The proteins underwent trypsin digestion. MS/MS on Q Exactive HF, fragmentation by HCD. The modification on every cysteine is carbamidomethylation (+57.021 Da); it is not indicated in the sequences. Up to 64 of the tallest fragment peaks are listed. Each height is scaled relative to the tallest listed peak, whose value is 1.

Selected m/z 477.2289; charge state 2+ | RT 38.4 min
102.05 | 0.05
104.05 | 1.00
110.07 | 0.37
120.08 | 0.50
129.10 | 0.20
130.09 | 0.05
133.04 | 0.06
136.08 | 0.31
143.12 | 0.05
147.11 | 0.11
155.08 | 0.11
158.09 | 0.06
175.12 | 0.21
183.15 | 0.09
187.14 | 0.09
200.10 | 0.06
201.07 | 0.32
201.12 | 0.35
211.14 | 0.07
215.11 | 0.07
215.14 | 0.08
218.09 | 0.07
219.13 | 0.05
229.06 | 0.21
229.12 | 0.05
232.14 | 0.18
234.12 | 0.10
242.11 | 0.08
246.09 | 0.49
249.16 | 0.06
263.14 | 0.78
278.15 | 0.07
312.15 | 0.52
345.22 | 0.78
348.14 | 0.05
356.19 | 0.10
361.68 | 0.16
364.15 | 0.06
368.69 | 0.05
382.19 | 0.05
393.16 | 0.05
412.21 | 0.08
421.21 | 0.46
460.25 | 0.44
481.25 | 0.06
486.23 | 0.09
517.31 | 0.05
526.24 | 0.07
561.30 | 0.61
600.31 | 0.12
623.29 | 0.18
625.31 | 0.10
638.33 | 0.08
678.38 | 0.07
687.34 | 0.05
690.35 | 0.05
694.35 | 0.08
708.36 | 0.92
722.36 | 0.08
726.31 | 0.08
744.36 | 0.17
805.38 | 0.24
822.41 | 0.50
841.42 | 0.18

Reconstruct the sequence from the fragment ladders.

Charge 2+ and m/z 477.2289 put the neutral mass of the precursor at 952.443 Da.

The y series goes from the C-terminus, and its starting value is water plus a proton (19.018):
y1 175.12: +156.10 = R
y2 232.14: +57.02 = G
y3 345.22: +113.08 = L/I
y4 460.25: +115.03 = D
y5 561.30: +101.05 = T
y6 708.36: +147.06 = F
y7 822.41: +114.05 = N
From: last y ion; to: whole peptide (MH+); difference: 131.04 = M

b ladder, starting at 1.007 for a proton, read from the N-terminus:
b2 246.09: +245.08 = possibly M + N (order not shown)
b3 393.16: +147.07 = F

MNFTDIGR matches; calculated mass 952.444 Da. The mass differences alone cannot distinguish L from I.

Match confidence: 99%
Assignments: immonium M 104.05 | immonium F 120.08 | y1-NH3 158.09 | y1 175.12 | DI-CO internal 201.12 | y2-NH3 215.11 | a2 218.09 | b2-NH3 229.06 | DI internal 229.12 | y2 232.14 | b2 246.09 | y3 345.22 | FTD internal 364.15 | b3 393.16 | y4 460.25 | y5 561.30 | y6-H2O 690.35 | y6 708.36 | y7-NH3 805.38 | y7 822.41